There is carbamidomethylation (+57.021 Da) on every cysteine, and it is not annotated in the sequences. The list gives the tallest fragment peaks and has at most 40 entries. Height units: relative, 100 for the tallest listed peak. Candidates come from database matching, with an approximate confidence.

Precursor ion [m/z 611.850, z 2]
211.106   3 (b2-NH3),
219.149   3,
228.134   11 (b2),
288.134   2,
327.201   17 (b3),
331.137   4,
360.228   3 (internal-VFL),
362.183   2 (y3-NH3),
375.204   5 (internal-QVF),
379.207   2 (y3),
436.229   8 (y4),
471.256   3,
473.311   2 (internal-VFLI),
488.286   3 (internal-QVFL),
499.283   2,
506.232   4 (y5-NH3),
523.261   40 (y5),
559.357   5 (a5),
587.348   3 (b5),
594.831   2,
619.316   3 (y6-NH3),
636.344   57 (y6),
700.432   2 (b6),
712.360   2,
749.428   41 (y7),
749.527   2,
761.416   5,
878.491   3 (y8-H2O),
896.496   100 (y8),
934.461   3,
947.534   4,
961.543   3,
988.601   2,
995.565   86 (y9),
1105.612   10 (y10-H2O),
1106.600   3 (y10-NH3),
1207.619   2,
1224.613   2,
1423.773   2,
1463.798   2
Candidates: {"VQVFLISGGFR": "99%"}
Elemental formula: C58H91N15O14
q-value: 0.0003
From protein: Phosphoserine phosphatase (Psph, Q99LS3)
Taxon: Mus musculus
Neutral mass: 1221.685 Da
Peptide ends: one end was not made by the enzyme
Order not fixed by the main ion series: V1-Q2, G9-R11

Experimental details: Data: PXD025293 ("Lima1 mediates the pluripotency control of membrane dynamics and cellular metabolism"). This sample is of Mus musculus origin. Proximity-biotinylated lysates (1 mg) digested with LysC/trypsin; biotinylated peptides enriched with anti-biotin antibody beads; C18 Stage tips; nanoElute C18 90 min gradient; timsTOF Pro positive mode PASEF. Proteins were digested with trypsin. Instrument used: timsTOF Pro. Note that fragments of known charge are reported as if singly charged.